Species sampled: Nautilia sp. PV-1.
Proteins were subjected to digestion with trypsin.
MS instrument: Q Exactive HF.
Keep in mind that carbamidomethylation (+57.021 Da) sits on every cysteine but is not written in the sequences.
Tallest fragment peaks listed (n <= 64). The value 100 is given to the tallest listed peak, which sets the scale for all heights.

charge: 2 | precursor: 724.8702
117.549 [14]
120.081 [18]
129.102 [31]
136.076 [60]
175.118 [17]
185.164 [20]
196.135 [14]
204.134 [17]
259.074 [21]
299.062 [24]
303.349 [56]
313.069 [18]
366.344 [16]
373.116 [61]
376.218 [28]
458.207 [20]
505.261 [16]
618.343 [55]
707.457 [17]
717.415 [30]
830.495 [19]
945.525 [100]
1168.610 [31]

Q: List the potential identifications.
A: EM(ox)NIDIVLEATGK 0.99

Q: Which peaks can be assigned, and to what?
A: 204.13 [y2+]; 376.22 [y4+]; 505.26 [y5+]; 618.34 [y6+]; 717.42 [y7+]; 830.50 [y8+]; 945.53 [y9+]; 129.10 [y1-H2O+]; 259.07 [b2-H2O+]; 373.12 [b3-H2O+]

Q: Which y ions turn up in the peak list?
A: y2, y4, y5, y6, y7, y8 and y9.